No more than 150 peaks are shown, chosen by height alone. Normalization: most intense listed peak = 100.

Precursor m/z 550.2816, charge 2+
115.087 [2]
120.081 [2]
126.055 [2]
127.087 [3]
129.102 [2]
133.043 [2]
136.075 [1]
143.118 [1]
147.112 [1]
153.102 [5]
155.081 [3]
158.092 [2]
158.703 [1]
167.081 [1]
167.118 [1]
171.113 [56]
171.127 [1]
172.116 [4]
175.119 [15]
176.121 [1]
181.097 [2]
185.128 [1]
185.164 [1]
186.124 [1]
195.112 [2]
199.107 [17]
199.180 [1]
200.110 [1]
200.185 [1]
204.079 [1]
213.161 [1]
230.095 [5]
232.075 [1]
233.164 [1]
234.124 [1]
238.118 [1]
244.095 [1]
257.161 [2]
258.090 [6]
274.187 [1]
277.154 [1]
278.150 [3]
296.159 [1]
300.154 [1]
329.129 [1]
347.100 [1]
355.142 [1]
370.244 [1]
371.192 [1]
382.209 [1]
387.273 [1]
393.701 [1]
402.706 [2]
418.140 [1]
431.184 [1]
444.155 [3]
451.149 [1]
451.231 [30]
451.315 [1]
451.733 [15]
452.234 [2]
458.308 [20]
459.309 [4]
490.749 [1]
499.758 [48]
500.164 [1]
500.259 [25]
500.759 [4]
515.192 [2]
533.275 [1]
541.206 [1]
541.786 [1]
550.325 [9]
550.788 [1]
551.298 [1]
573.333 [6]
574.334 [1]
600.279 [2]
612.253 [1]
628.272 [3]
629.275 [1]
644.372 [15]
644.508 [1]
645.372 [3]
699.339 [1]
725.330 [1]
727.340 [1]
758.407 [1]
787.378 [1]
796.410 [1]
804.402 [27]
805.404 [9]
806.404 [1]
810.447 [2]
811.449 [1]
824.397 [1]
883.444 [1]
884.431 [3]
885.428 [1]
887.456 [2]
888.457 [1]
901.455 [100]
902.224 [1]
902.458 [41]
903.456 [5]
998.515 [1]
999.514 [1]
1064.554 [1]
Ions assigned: {"133.043": "immonium C(cam)", "158.092": "y1-17", "167.118": "internal PP-28", "171.113": "a2", "172.116": "a2 13C", "175.119": "y1", "176.121": "y1 13C", "181.097": "b2-18", "185.128": "internal AL", "185.164": "internal LV-28", "195.112": "internal PP", "199.107": "b2", "200.110": "b2 13C", "204.079": "internal C[+57.0215]A-28", "213.161": "internal LV", "230.095": "internal PC[+57.0215]-28", "232.075": "internal C[+57.0215]A", "257.161": "y2-17", "258.090": "internal PC[+57.0215]", "274.187": "y2", "278.150": "b3-18", "296.159": "b3", "300.154": "internal DAL", "329.129": "internal PC[+57.0215]A", "347.100": "internal C[+57.0215]AD", "355.142": "internal PPC[+57.0215]", "370.244": "y3-17", "371.192": "internal ADAL", "387.273": "y3", "393.701": "y7-18^2", "402.706": "y7^2", "418.140": "internal C[+57.0215]ADA", "444.155": "internal PC[+57.0215]AD", "451.231": "y8^2", "451.733": "y8^2 13C", "452.234": "y8^2 13C2", "458.308": "y4", "459.309": "y4 13C", "490.749": "y9-18^2", "499.758": "y9^2", "500.259": "y9^2 13C", "500.759": "y9^2 13C2", "515.192": "internal PC[+57.0215]ADA", "541.206": "internal PPC[+57.0215]AD", "573.333": "y5", "574.334": "y5 13C", "628.272": "internal PC[+57.0215]ADAL", "629.275": "internal PC[+57.0215]ADAL 13C", "644.372": "y6", "645.372": "y6 13C", "787.378": "y7-17", "804.402": "y7", "805.404": "y7 13C", "806.404": "y7 13C2", "883.444": "y8-18", "884.431": "y8-17", "885.428": "y8-17 13C", "901.455": "y8", "902.458": "y8 13C", "903.456": "y8 13C2", "998.515": "y9", "999.514": "y9 13C"}
Leading candidate: TPPC[+57.0215]ADALVR
Confidence: firm
Runners-up: none in contention
Modified residues: carbamidomethylation on C4
Chemical formula: C46H78N14O15S
Mass error: -0.5 ppm
Backbone bonds with an ion: 9 of 9
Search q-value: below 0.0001

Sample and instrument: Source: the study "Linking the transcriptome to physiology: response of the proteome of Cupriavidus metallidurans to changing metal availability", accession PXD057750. The specimen is from Cupriavidus metallidurans CH34. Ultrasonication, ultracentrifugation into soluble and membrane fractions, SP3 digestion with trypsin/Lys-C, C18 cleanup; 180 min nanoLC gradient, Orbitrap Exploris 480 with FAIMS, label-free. Conditions of this sample: medium: Tris-buffered mineral salt medium with sodium gluconate. The protease here was trypsin. Spectra were acquired by HCD fragmentation; the instrument was Orbitrap Exploris 480.